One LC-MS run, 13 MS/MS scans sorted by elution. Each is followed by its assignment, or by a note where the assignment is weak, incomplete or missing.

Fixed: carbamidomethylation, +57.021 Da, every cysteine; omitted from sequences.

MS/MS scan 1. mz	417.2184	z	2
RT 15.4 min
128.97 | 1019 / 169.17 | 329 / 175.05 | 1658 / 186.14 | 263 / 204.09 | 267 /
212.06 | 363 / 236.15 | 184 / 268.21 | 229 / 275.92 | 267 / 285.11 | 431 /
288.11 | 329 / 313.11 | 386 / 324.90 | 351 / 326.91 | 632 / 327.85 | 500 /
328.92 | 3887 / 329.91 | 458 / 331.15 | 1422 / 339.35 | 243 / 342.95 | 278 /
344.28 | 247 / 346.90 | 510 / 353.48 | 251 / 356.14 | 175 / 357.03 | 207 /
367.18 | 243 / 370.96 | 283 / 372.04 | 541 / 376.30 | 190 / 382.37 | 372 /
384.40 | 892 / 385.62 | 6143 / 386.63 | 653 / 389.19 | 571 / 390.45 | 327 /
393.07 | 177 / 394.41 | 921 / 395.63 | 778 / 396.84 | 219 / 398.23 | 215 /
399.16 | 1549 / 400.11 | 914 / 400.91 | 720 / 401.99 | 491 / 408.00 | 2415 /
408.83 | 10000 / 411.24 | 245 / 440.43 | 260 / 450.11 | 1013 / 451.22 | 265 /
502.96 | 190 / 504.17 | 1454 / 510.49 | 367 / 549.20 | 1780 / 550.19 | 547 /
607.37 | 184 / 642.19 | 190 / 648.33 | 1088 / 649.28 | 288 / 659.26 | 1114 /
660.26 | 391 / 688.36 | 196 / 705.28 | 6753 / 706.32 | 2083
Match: KGVVCDR (0.95)
Peak assignments:
175.05 y(1)
186.14 b(2)
268.21 b(3)-NH3
285.11 b(3)
367.18 b(4)-NH3
408.00 precursor-H2O++
450.11 y(3)
451.22 y(3) iso1
549.20 y(4)
550.19 y(4) iso1
642.19 b(6)-NH3
648.33 y(5)
649.28 y(5) iso1
659.26 b(6)
660.26 b(6) iso1
705.28 y(6)
706.32 y(6) iso1

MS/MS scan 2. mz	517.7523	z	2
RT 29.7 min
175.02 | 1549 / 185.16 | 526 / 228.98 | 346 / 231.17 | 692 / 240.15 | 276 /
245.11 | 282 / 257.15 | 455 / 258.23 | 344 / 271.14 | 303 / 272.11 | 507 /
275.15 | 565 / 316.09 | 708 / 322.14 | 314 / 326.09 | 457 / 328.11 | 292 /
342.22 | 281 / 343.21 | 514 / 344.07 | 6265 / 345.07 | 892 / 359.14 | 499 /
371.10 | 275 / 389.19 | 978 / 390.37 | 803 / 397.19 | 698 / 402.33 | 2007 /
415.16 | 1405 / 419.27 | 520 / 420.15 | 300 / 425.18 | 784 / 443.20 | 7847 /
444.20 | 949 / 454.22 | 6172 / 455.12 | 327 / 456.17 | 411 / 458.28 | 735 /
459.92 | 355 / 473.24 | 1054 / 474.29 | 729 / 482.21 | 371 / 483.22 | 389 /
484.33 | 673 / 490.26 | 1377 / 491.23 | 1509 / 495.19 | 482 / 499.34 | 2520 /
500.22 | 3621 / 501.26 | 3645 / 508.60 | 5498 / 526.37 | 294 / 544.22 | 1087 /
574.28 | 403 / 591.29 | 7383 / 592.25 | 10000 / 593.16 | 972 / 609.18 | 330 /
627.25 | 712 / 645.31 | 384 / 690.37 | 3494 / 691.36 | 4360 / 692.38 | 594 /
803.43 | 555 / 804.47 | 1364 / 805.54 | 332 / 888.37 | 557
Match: DDLVTTN[Deamidated]QK (0.98)
Peak assignments:
231.17 b(2)
257.15 y(2)-H2O
275.15 y(2)
316.09 a(3)
326.09 b(3)-H2O
344.07 b(3)
415.16 a(4)
425.18 b(4)-H2O
443.20 b(4)
444.20 b(4) iso1
473.24 y(4)-H2O
491.23 y(4)
508.60 precursor-H2O++
544.22 b(5)
574.28 y(5)-H2O
592.25 y(5)
593.16 y(5) iso1
627.25 b(6)-H2O
645.31 b(6)
691.36 y(6)
692.38 y(6) iso1
804.47 y(7)
805.54 y(7) iso1
888.37 b(8)

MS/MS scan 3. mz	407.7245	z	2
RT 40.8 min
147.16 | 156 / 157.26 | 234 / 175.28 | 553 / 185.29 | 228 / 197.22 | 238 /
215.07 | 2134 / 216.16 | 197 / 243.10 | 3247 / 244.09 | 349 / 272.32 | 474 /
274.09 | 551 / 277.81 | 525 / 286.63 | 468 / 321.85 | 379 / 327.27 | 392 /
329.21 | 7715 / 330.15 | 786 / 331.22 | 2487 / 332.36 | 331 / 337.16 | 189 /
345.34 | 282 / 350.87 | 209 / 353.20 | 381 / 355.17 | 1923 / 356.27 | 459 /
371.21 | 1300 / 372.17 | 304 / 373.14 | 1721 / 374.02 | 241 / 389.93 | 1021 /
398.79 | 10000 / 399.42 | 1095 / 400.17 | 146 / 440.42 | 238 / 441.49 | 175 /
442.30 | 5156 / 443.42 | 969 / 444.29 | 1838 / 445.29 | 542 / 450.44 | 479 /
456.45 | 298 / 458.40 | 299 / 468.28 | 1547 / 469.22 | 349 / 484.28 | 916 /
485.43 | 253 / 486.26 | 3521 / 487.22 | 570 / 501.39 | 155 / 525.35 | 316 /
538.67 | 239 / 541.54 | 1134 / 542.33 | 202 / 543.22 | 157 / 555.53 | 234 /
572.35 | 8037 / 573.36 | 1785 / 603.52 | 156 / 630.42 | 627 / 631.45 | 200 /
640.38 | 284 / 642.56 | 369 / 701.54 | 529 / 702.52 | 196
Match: N[Deamidated]GTVLGPR (0.98)
Peak assignments:
175.28 y(1)
272.32 y(2)
274.09 b(3)
329.21 y(3)
355.17 b(4)-H2O
373.14 b(4)
374.02 b(4) iso1
398.79 precursor-H2O++
442.30 y(4)
443.42 y(4) iso1
468.28 b(5)-H2O
486.26 b(5)
487.22 b(5) iso1
525.35 b(6)-H2O
541.54 y(5)
640.38 b(7)

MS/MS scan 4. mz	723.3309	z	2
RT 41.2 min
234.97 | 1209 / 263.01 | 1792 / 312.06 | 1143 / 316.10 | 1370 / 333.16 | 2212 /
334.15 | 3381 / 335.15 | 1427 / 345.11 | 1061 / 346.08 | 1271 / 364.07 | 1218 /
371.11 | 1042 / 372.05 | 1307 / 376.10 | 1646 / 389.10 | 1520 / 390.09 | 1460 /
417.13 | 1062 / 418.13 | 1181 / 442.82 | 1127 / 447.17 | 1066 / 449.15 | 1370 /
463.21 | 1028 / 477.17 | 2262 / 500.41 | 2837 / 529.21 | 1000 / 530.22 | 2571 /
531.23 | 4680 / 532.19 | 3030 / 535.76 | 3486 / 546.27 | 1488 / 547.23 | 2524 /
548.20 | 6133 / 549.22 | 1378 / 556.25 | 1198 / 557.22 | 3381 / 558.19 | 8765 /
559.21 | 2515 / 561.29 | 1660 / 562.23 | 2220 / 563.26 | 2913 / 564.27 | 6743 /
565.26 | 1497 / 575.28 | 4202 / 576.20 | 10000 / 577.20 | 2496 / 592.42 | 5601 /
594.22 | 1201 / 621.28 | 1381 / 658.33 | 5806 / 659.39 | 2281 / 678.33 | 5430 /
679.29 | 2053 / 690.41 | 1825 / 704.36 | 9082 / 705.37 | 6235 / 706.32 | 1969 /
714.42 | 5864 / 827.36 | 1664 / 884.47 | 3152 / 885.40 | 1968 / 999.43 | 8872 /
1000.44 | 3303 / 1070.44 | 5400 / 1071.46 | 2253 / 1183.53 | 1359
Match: MMIAN[Deamidated]GHESEAVR (0.99)
Peak assignments:
234.97 a(2)
263.01 b(2)
345.11 y(3)
376.10 b(3)
442.82 y(8)++
447.17 b(4)
500.41 y(9)++
535.76 y(10)++
561.29 y(5)
562.23 b(5)
592.42 y(11)++
690.41 y(6)
714.42 precursor-H2O++
827.36 y(7)
884.47 y(8)
999.43 y(9)
1000.44 y(9) iso1
1070.44 y(10)
1071.46 y(10) iso1
1183.53 y(11)

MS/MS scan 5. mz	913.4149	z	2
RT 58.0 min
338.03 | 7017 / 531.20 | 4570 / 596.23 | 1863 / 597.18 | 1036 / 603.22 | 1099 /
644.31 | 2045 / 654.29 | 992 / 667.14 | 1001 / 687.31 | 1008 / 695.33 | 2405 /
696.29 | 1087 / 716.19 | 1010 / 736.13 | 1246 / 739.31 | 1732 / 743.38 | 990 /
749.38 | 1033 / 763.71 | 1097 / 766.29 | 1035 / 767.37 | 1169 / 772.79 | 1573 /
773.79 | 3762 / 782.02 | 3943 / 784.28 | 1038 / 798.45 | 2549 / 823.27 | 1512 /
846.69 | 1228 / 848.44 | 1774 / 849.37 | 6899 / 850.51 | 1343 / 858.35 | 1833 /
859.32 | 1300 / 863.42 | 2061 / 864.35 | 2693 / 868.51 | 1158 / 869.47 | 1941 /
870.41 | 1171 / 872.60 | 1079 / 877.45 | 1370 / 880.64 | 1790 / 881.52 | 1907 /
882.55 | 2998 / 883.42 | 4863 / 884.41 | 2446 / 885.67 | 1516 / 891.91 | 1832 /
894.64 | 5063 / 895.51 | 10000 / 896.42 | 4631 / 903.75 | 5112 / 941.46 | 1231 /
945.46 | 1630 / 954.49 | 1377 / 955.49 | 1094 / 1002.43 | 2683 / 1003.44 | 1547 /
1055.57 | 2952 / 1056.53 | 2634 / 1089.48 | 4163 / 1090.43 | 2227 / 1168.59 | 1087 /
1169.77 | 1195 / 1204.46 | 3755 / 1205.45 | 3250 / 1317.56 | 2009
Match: VYSGTLDSGSYVM[Oxidation]NSTK at M+1 (0.65)
Peak assignments:
596.23 y(5)
603.22 b(6)-H2O or y(11)++
695.33 y(6)
696.29 y(6) iso1
782.02 y(15)++
823.27 b(8)
858.35 y(7)
859.32 y(7) iso1
863.42 y(16)++
903.75 precursor-H2O++
945.46 y(8)
1002.43 y(9)
1003.44 y(9) iso1
1089.48 y(10)
1090.43 y(10) iso1
1204.46 y(11)
1205.45 y(11) iso1
1317.56 y(12)

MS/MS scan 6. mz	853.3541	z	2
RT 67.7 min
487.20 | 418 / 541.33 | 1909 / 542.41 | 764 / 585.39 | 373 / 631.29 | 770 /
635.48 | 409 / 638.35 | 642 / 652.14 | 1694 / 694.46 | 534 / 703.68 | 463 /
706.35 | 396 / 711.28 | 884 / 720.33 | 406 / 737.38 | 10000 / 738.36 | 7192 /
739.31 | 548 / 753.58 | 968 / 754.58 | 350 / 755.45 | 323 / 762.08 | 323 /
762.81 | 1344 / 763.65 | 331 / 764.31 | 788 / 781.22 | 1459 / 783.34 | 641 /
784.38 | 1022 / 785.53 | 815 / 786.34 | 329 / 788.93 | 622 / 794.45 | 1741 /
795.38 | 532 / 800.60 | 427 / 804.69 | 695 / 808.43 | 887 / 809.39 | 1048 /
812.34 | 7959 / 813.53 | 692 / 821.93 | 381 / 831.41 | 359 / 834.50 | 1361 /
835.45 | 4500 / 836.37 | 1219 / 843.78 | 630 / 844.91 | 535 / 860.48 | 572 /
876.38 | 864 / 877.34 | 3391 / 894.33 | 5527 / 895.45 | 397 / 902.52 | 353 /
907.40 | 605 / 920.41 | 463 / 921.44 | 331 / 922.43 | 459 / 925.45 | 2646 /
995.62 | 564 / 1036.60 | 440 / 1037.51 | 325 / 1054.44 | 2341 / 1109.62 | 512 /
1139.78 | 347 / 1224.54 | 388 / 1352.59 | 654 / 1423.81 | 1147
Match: MNENYEITNDGAATY (0.99)
Peak assignments:
652.14 b(5)
711.28 y(7)
764.31 b(6)-NH3
781.22 b(6)
812.34 y(8)
813.53 y(8) iso1
876.38 b(7)-H2O
877.34 b(7)-NH3
894.33 b(7)
895.45 b(7) iso1
907.40 y(9)-H2O
925.45 y(9)
1054.44 y(10)
1224.54 b(10)
1352.59 b(12)

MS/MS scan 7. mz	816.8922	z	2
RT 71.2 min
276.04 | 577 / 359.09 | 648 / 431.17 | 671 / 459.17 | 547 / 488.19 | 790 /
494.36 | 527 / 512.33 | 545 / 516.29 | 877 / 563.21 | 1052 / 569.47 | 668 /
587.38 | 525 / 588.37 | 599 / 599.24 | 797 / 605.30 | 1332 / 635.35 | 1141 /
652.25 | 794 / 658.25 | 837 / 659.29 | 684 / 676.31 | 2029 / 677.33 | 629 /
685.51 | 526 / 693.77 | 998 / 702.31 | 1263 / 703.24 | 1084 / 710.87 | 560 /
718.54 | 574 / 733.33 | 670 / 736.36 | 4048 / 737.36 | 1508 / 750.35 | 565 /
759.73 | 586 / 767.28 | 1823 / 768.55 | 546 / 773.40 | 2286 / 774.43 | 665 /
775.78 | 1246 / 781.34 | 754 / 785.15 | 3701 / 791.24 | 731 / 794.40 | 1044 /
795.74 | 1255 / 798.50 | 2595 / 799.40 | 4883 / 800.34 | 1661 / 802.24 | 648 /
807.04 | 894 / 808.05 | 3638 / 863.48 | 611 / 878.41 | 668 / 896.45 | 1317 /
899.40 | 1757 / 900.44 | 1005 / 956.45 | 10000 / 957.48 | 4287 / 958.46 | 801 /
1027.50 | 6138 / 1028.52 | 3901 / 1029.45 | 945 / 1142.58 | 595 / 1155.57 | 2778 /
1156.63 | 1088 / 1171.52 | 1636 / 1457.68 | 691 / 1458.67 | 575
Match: IDTFQAGYTM[Oxidation]EALR at M+1 (0.99)
Peak assignments:
459.17 b(4)-H2O
488.19 y(4)
587.38 b(5)-H2O
588.37 b(5)-NH3
605.30 b(5)
635.35 y(5)
658.25 b(6)-H2O
676.31 b(6)
677.33 b(6) iso1
702.31 y(12)++
733.33 b(7)
736.36 y(6)
737.36 y(6) iso1
878.41 b(8)-H2O
896.45 b(8)
899.40 y(7)
900.44 y(7) iso1
956.45 y(8)
957.48 y(8) iso1
1027.50 y(9)
1028.52 y(9) iso1
1155.57 y(10)
1156.63 y(10) iso1
1457.68 b(13)
1458.67 b(13) iso1

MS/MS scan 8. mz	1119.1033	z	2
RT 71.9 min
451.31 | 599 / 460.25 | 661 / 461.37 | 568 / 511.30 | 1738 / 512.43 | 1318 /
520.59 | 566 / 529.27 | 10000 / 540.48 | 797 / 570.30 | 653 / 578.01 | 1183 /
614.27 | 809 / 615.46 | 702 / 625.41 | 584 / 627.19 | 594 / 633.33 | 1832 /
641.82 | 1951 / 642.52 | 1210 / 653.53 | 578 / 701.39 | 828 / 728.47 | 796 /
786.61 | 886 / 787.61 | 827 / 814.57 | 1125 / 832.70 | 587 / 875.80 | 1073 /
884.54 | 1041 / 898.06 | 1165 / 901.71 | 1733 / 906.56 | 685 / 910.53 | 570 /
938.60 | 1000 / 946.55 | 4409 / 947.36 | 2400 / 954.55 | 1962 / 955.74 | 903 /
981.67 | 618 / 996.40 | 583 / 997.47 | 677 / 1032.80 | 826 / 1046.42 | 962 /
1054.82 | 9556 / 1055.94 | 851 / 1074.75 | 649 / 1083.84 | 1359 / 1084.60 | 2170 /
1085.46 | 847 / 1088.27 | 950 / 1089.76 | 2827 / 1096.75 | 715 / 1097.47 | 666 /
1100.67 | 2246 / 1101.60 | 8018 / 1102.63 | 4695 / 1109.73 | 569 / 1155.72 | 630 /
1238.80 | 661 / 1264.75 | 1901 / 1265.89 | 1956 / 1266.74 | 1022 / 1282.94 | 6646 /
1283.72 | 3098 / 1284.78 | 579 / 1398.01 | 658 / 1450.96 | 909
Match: LILEAIGEDPNREGLRDTPK at M+1 (0.90)
Peak assignments:
451.31 b(4)-H2O
460.25 y(4)
540.48 b(5)
625.41 a(6)
641.82 y(11)++
653.53 b(6)
786.61 y(7)
884.54 y(16)++
946.55 b(17)++
954.55 b(9)
955.74 b(9) iso1
1109.73 precursor-H2O++
1264.75 y(11)-H2O
1282.94 y(11)
1450.96 b(13)

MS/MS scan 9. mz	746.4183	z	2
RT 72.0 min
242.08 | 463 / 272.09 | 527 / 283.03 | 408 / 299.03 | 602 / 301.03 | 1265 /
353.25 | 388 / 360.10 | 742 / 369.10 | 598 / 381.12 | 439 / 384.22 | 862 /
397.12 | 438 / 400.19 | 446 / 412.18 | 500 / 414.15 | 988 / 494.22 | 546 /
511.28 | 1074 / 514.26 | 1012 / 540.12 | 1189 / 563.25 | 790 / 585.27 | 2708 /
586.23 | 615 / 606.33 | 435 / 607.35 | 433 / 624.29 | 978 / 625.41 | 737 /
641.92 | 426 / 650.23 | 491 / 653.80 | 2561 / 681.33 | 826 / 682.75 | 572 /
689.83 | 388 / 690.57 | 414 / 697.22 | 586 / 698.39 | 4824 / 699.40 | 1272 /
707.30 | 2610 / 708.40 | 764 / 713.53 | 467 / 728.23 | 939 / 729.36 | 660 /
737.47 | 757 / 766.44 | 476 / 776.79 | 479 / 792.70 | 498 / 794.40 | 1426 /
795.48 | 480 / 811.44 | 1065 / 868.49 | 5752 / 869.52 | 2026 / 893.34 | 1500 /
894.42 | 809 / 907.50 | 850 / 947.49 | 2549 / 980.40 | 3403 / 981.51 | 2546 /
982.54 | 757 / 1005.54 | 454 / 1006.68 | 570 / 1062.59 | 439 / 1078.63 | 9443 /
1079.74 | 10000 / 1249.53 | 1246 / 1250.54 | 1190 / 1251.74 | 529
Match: IN[Deamidated]GQPIGIIANQPR (0.95)
Peak assignments:
272.09 y(2)
397.12 b(4)-NH3
400.19 y(3)
414.15 b(4)
494.22 b(5)-NH3
511.28 b(5)
514.26 y(4)
540.12 y(10)++
585.27 y(5)
586.23 y(5) iso1
606.33 b(6)-H2O
624.29 b(6)
681.33 b(7)
689.83 y(13)++
698.39 y(6)
699.40 y(6) iso1
737.47 precursor-H2O++
766.44 a(8)
794.40 b(8)
795.48 b(8) iso1
811.44 y(7)
868.49 y(8)
869.52 y(8) iso1
907.50 b(9)
981.51 y(9)
982.54 y(9) iso1
1078.63 y(10)

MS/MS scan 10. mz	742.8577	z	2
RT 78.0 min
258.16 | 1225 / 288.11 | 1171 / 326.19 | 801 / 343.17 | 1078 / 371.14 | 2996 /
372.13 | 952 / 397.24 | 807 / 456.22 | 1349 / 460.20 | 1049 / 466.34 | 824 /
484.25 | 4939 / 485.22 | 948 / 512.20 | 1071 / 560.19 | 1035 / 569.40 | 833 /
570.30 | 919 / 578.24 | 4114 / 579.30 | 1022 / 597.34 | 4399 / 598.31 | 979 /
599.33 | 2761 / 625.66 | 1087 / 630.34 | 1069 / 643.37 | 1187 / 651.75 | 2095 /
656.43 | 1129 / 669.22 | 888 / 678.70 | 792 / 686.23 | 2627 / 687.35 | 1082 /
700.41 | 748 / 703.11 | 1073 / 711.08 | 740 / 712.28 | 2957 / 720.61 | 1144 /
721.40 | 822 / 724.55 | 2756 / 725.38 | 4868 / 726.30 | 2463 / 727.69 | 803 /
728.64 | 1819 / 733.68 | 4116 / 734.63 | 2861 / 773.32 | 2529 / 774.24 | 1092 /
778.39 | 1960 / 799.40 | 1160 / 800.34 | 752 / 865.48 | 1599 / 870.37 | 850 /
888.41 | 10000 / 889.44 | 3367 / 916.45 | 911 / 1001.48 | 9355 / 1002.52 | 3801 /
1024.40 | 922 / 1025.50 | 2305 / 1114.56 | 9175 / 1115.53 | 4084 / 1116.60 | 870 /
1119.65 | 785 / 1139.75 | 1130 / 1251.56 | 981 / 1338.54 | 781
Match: N[Deamidated]AAILIDSSSDYSK (0.98)
Peak assignments:
258.16 b(3)
343.17 a(4)
371.14 b(4)
372.13 b(4) iso1
397.24 y(3)
456.22 a(5)
466.34 b(5)-H2O
484.25 b(5)
485.22 b(5) iso1
512.20 y(4)
569.40 a(6)
597.34 b(6)
598.31 b(6) iso1
599.33 y(5)
669.22 y(6)-NH3
686.23 y(6)
687.35 y(6) iso1
712.28 b(7)
733.68 precursor-H2O++
773.32 y(7)
774.24 y(7) iso1
799.40 b(8)
800.34 b(8) iso1
870.37 y(8)-H2O
888.41 y(8)
889.44 y(8) iso1
1001.48 y(9)
1002.52 y(9) iso1
1114.56 y(10)
1115.53 y(10) iso1
1251.56 b(12)
1338.54 b(13)

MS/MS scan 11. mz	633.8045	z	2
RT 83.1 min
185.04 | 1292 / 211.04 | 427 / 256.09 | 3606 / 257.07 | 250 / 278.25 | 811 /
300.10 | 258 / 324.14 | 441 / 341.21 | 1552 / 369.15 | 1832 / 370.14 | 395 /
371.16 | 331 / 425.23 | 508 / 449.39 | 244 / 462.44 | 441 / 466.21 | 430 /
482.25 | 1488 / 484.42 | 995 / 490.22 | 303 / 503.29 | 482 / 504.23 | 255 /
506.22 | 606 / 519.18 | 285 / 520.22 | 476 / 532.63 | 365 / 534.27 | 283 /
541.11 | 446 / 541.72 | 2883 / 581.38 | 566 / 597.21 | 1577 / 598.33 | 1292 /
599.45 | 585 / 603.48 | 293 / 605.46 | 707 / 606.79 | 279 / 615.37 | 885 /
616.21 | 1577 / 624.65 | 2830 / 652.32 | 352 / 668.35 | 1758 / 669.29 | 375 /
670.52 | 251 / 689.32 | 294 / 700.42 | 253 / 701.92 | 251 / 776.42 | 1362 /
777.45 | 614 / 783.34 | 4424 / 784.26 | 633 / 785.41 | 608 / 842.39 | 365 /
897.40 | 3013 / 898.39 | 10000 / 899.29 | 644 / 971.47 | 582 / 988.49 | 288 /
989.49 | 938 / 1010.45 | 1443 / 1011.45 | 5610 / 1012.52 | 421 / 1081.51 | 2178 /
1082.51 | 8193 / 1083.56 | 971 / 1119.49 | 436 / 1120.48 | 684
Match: ALALN[Deamidated]DADGFMK (0.99)
Peak assignments:
185.04 b(2)
256.09 b(3)
278.25 y(2)
341.21 a(4)
369.15 b(4)
370.14 b(4) iso1
425.23 y(3)
466.21 b(5)-H2O
482.25 y(4)
484.42 b(5)
506.22 y(9)++
541.72 y(10)++
581.38 b(6)-H2O
597.21 y(5)
624.65 precursor-H2O++
652.32 b(7)-H2O
668.35 y(6)
669.29 y(6) iso1
783.34 y(7)
784.26 y(7) iso1
785.41 b(8)
842.39 b(9)
898.39 y(8)
899.29 y(8) iso1
971.47 b(10)-H2O
989.49 b(10)
1011.45 y(9)
1012.52 y(9) iso1
1082.51 y(10)
1083.56 y(10) iso1
1120.48 b(11)

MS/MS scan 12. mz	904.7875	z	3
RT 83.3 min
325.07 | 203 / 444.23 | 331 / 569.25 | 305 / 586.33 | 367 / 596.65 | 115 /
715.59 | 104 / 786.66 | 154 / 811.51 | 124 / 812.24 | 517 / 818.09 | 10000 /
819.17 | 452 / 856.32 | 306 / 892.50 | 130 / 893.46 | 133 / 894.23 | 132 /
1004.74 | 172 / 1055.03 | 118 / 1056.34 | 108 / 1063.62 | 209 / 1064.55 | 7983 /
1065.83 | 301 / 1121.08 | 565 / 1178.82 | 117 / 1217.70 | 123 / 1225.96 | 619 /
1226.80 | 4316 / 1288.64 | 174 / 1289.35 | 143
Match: FNPNIPTEEVFTMPHKDGVN[Deamidated]GIVR (0.80)
Peak assignments:
444.23 y(4)
569.25 b(5)-NH3
586.33 b(5)
818.09 y(22)+++
1225.96 y(22)++
1288.64 b(11)

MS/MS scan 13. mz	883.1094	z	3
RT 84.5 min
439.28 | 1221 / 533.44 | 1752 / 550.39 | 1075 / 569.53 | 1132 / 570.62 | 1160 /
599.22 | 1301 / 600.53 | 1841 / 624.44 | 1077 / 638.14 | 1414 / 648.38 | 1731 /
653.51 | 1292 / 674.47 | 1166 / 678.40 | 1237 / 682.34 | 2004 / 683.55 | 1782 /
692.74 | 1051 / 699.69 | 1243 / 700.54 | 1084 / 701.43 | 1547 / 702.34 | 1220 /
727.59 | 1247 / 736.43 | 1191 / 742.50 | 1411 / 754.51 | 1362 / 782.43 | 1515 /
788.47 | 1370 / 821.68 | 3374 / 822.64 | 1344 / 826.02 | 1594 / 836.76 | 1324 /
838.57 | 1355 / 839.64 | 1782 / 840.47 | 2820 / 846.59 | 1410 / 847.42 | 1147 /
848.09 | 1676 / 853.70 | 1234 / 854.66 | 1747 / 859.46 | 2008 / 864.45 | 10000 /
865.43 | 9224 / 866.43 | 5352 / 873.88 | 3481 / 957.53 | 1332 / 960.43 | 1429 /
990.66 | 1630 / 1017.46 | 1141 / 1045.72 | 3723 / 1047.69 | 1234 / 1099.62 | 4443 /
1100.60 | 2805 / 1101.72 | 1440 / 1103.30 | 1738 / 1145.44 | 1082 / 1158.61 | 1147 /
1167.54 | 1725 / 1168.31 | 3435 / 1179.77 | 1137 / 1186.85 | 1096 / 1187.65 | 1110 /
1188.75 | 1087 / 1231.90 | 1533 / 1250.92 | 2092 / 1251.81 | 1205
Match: ALKEDGLMVCQSQSPIFHMDVLK at M+1 (0.99)
Peak assignments:
701.43 y(12)++
727.59 b(7)
742.50 y(6)
821.68 y(21)+++
840.47 b(8)-H2O
957.53 b(9)
960.43 y(16)++
1045.72 y(18)++
1099.62 y(9)
1100.60 y(9) iso1
1103.30 y(19)++
1167.54 y(20)++
1231.90 y(21)++
1250.92 b(22)++

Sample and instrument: Species of origin: Thermaerobacillus caldiproteolyticus. Culture supernatant after 12 h at 55°C in casein medium; proteins precipitated with TCA/acetone, denatured in guanidine-HCl, reduced, alkylated, trypsin digested, ZipTip C18 desalted; LC-MS/MS on LTQ Orbitrap Elite. Sample conditions: strain: 1A02591; material: culture supernatant (secretome); medium: casein medium (0.3% casein, 0.2% yeast extract, artificial seawater, pH 7.5); time: 12 h growth at 55°C; extract: TCA/acetone precipitated proteins, trypsin digest; genome: JAEILW000000000. Proteolytic enzyme: trypsin. Fragment spectra were generated by CID and measured on LTQ Orbitrap Elite. Expect fragment mass errors of up to 0.5 m/z.